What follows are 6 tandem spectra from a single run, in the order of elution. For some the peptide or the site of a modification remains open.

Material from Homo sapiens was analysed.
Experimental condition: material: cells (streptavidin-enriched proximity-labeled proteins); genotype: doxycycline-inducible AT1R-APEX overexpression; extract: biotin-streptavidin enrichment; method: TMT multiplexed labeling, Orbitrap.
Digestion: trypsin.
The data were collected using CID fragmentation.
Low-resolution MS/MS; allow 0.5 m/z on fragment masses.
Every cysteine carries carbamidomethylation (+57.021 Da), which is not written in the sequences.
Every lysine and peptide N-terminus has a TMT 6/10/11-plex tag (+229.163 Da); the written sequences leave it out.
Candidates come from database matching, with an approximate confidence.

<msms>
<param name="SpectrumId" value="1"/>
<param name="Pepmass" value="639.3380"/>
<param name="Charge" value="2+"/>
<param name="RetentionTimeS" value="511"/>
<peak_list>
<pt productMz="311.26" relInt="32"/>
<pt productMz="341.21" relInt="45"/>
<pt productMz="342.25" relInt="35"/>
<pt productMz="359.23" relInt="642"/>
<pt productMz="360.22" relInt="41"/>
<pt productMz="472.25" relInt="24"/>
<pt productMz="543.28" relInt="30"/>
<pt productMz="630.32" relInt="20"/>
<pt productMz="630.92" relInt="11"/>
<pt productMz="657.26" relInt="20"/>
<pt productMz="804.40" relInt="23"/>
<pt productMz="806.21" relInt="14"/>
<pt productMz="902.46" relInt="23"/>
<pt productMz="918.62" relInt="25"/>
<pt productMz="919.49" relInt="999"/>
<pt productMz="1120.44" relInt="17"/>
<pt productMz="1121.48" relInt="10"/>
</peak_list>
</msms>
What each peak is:
- 311.26: y(5)++
- 919.49: y(8)
- 472.25: b(2)
- 543.28: b(3)
- 657.26: b(4)
- 804.40: b(5)
- 341.21: y(3)-H2O
- 359.23: y(3) or b(1)
- 630.32: precursor-H2O++
Possible peptides:
1) ELANFDPSR, confident
Error: -0.0 ppm; Share of listed intensity explained: 91%

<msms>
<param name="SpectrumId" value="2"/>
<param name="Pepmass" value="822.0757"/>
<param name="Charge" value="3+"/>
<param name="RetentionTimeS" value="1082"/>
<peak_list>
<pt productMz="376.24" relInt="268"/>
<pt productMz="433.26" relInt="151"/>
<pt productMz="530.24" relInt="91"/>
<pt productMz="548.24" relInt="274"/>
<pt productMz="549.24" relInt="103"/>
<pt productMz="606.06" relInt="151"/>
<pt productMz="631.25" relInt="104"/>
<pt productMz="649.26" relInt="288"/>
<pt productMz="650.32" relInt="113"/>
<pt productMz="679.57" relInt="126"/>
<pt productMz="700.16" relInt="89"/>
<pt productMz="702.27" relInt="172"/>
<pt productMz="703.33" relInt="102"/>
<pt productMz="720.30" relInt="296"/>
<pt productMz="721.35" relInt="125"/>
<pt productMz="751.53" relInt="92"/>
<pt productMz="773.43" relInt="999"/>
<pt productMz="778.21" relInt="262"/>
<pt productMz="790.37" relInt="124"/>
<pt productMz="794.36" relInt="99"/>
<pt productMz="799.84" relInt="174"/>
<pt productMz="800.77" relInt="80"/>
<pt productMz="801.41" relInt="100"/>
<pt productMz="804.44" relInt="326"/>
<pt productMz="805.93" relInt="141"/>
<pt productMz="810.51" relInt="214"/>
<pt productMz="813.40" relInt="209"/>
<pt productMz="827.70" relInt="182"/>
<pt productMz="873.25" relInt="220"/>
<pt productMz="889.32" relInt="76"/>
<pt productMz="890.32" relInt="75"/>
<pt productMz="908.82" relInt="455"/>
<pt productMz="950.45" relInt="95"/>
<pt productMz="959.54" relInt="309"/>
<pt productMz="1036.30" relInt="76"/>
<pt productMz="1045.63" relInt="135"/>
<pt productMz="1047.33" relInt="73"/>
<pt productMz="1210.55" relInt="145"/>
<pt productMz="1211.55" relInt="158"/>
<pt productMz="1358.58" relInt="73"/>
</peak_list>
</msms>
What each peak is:
- 376.24: y(1)
- 433.26: y(2)
- 548.24: y(3)
- 649.26: y(4)
- 720.30: y(5)
- 889.32: b(6)
- 1047.33: b(8)
- 1210.55: b(9)
- 606.06: b(9)++
- 679.57: b(10)++
- 873.25: b(13)++
- 908.82: b(14)++
- 530.24: y(3)-H2O
- 631.25: y(4)-H2O
- 702.27: y(5)-H2O
- 801.41: y(6)-H2O
- 549.24: y(3) isotope
- 650.32: y(4) isotope
- 721.35: y(5) isotope
Possible peptides:
1) NLDTTDTGYFQCVATN(deam)GK, probable
Error: +2.4 ppm; Share of listed intensity explained: 45%

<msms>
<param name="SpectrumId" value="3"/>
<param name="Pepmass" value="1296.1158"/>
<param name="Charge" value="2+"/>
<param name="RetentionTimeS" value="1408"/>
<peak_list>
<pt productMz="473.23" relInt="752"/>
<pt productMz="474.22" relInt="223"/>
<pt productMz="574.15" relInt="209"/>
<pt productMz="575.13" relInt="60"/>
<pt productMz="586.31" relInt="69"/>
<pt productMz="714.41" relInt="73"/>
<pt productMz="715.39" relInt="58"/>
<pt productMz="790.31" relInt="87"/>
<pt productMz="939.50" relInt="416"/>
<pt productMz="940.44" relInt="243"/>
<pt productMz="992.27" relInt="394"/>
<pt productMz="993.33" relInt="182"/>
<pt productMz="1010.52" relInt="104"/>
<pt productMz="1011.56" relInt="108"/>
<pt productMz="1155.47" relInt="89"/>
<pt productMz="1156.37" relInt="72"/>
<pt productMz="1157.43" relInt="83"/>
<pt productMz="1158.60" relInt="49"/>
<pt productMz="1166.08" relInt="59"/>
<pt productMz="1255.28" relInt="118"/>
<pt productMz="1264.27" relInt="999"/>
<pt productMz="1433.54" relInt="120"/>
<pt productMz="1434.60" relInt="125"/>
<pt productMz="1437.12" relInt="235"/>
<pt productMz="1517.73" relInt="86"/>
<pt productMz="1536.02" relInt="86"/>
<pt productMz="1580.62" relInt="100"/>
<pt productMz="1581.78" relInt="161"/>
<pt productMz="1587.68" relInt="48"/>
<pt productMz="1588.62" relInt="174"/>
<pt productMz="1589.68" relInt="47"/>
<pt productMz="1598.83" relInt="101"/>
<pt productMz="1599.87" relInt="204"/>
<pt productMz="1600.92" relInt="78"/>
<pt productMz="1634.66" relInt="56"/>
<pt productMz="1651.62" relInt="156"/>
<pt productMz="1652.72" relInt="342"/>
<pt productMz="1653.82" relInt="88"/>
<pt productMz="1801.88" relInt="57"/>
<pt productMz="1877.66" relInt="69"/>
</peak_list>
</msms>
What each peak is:
- 473.23: y(2)
- 586.31: y(3)
- 714.41: y(5)
- 939.50: y(8)
- 1010.52: y(9)
- 1157.43: y(10)
- 1598.83: y(13)
- 574.15: b(3)
- 790.31: b(5)
- 992.27: b(7)
- 1155.47: b(8)
- 1433.54: b(10)
- 1580.62: b(11)
- 1651.62: b(12)
- 1581.78: y(13)-NH3
- 1634.66: b(12)-NH3
- 474.22: y(2) isotope
- 575.13: b(3) isotope
- 940.44: y(8) isotope
- 993.33: b(7) isotope
- 1156.37: b(8) isotope
- 1158.60: y(10) isotope
- 1434.60: b(10) isotope
Possible peptides:
1) DNDSESDYMFM(ox)APGAGAIPK via the M+1 peak, probable
Share of listed intensity explained: 58%

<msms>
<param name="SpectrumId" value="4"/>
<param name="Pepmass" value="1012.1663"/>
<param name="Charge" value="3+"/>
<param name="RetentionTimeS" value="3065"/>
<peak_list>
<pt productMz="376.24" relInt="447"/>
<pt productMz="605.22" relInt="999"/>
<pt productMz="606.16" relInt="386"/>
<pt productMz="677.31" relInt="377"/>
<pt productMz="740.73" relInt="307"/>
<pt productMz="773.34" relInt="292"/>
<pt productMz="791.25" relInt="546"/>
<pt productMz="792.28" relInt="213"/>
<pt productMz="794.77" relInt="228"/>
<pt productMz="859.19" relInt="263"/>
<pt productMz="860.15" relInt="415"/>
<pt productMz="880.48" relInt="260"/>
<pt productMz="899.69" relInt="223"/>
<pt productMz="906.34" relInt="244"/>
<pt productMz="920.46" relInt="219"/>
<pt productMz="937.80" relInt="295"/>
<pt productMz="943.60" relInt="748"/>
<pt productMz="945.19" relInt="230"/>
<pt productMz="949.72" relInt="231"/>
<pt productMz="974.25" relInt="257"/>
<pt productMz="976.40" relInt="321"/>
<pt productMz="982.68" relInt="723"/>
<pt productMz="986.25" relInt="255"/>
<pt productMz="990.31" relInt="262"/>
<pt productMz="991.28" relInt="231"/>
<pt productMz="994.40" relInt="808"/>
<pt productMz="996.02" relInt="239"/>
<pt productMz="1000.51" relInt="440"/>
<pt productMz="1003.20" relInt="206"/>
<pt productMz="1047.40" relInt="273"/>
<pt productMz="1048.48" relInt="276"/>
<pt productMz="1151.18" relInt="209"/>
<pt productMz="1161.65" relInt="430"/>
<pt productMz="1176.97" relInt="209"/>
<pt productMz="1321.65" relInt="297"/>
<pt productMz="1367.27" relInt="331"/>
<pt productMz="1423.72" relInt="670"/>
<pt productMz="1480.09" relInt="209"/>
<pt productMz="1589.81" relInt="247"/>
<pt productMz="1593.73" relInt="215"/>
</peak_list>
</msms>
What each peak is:
- 605.22: y(5)
- 791.25: y(7)
- 920.46: y(8)
- 1048.48: y(10)
- 1161.65: y(11)
- 945.19: b(6)
- 937.80: b(15)++
- 994.40: b(16)++
- 1151.18: b(20)++
- 773.34: y(7)-H2O
- 974.25: y(9)-NH3
- 606.16: y(5) isotope
- 792.28: y(7) isotope
Possible peptides:
1) TEPMAWNETADLGLDIGAQ(deam)GEPLGYR, possible
2) TEPMAWNETADLGLDIGAQGEPLGYR via the M+1 peak, unlikely
3) TEPMAWN(deam)ETADLGLDIGAQGEPLGYR, unlikely

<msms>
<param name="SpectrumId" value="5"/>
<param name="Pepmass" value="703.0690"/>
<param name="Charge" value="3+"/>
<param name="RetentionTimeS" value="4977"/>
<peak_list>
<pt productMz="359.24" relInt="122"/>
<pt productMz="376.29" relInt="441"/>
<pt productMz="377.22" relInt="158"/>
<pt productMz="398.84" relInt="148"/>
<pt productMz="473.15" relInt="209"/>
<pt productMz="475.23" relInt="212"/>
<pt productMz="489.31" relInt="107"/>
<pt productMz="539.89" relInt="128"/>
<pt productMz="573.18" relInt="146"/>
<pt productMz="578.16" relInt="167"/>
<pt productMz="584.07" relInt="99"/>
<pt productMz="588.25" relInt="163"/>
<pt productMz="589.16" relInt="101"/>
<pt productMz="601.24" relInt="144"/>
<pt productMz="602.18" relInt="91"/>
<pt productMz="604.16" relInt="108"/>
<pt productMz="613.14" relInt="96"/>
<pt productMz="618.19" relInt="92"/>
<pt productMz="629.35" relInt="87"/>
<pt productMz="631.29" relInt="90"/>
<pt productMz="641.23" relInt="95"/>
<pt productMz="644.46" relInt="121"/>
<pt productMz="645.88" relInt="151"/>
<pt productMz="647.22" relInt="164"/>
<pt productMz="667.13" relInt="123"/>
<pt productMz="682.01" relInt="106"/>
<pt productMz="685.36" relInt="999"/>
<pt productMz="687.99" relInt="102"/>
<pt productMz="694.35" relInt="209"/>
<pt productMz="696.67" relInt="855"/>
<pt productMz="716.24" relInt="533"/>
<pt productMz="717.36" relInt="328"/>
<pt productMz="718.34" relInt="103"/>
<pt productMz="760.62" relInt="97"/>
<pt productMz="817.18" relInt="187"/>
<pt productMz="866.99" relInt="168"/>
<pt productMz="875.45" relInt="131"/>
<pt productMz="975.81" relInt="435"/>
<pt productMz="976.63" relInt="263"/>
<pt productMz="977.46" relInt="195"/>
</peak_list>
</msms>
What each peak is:
- 376.29: y(1)
- 475.23: y(2)
- 588.25: y(3)
- 717.36: y(4)
- 539.89: y(7)++
- 601.24: b(3)
- 716.24: b(4)
- 760.62: b(11)++
- 573.18: a(3)
- 377.22: y(1) isotope
- 718.34: y(4) isotope
Possible peptides:
1) ELEDLLSPLEELVK + a sodium ion in place of a proton (+21.982 Da) (site open), probable

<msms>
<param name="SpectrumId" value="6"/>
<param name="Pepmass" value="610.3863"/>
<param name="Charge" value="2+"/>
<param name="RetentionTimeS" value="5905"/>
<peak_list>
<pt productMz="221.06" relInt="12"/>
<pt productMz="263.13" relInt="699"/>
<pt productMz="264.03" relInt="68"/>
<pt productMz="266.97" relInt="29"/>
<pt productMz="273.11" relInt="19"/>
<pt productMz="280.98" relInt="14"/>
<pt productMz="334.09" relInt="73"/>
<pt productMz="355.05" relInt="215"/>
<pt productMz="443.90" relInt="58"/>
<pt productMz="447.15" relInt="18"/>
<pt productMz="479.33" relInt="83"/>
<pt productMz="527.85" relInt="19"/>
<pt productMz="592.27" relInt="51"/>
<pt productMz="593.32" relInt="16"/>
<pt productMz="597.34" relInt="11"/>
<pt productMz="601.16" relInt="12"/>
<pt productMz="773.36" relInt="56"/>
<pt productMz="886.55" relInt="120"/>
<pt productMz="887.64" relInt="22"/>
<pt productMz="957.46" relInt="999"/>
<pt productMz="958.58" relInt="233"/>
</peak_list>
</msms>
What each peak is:
- 263.13: y(2)
- 334.09: y(3)
- 773.36: b(5)
- 886.55: b(6)
- 957.46: b(7)
- 887.64: b(6) isotope
- 958.58: b(7) isotope
Possible peptides:
1) FLLGLLAPF, likely